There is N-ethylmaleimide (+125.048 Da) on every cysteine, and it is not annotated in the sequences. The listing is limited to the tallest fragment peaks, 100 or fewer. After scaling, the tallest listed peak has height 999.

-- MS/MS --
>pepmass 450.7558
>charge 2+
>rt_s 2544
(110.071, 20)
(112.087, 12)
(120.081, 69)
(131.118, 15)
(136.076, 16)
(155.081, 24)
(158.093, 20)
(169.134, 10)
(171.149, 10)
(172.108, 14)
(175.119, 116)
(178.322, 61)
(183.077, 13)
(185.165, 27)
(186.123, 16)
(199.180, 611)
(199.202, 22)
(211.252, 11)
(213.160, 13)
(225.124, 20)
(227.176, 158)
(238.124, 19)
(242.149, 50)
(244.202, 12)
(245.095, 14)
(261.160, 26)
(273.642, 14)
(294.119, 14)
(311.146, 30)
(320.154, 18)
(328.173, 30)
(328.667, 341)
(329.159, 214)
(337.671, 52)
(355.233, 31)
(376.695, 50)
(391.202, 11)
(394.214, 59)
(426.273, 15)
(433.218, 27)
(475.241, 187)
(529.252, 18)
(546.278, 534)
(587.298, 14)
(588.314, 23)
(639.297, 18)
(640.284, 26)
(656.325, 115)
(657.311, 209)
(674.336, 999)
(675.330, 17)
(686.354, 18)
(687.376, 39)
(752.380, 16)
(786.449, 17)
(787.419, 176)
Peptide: LLQAFH[+15.9949]R
Assignment confidence: 90%
Runners-up: none
Modified residues: oxidation on H6
Chemical formula: C41H65N13O10
Calculated monoisotopic mass: 899.4977 Da
Precursor error: -0.8 ppm
Intensity explained: 77%
Bonds covered: 6 of 6
Measured neutral mass: 899.497 Da
Peaks accounted for: imm H at 110.071, imm R-NH3 at 112.087, imm F at 120.081, y1-NH3 at 158.093, y1 at 175.119, a2 at 199.180, b2 at 227.176, int(LQ) at 242.149, y4++ at 273.642, y2-NH3 at 311.146, y2 at 328.173, y5-NH3++ at 329.159, y5++ at 337.671, b3 at 355.233, y6++ at 394.214, b4 at 426.273, y3 at 475.241, y4-NH3 at 529.252, y4 at 546.278, y5-NH3 at 657.311, y5 at 674.336, y6 at 787.419

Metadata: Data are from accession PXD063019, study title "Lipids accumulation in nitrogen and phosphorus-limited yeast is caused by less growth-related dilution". The study's record names Yarrowia lipolytica and Rhodotorula toruloides. Sample details: strain: IFO0880; material: cells; method: label-free data-dependent acquisition, Orbitrap Fusion Lumos. Digestion protease: trypsin. Fragmentation by HCD.